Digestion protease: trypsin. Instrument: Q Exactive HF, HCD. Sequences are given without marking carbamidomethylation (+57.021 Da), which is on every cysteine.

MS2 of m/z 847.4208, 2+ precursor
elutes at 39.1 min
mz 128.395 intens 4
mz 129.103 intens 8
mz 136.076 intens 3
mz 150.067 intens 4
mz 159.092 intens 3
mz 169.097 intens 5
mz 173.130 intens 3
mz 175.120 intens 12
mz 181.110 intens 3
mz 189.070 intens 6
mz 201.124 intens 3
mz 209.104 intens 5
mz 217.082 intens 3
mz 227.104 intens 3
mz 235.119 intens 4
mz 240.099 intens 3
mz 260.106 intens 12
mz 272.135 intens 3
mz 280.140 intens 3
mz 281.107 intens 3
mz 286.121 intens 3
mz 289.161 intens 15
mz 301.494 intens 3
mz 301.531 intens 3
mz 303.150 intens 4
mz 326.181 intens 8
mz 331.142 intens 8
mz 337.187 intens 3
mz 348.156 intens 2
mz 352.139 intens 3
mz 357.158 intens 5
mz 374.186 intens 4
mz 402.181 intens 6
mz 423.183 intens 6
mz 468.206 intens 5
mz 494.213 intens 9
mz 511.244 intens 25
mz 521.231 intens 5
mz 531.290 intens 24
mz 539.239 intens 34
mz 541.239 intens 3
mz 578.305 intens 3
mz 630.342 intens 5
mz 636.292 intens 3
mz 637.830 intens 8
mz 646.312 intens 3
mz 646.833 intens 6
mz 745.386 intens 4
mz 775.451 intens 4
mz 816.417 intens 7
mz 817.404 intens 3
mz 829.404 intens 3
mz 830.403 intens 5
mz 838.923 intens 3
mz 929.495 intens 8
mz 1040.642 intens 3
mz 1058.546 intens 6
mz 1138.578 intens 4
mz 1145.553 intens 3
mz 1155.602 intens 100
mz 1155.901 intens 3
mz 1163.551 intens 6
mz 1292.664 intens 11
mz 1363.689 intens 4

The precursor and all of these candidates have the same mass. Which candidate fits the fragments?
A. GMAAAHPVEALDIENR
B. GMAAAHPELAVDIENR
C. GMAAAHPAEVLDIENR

B, i.e. GMAAAHPELAVDIENR. b and y ions that find a matching peak: 17 for A, 20 for B and 17 for C.

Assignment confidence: secure
Fragment assignments: 175.120 is y1, 181.110 is AH-CO internal, 189.070 is b2, 209.104 is AH internal, 227.104 is PE internal, 235.119 is HP internal, 260.106 is b3, 272.135 is y2-NH3, 280.140 is AAH internal, 289.161 is y2, 303.150 is a4, 331.142 is b4, 374.186 is a5, 402.181 is b5, 511.244 is a6, 521.231 is b6-H2O, 531.290 is y4, 539.239 is b6, 578.305 is y10²⁺, 636.292 is b7, 637.830 is y11-H2O²⁺, 646.312 is y5, 646.833 is y11²⁺, 745.386 is y6, 816.417 is y7, 929.495 is y8, 1058.546 is y9, 1138.578 is y10-NH3, 1145.553 is b12-H2O, 1155.602 is y10, 1163.551 is b12, 1292.664 is y11, 1363.689 is y12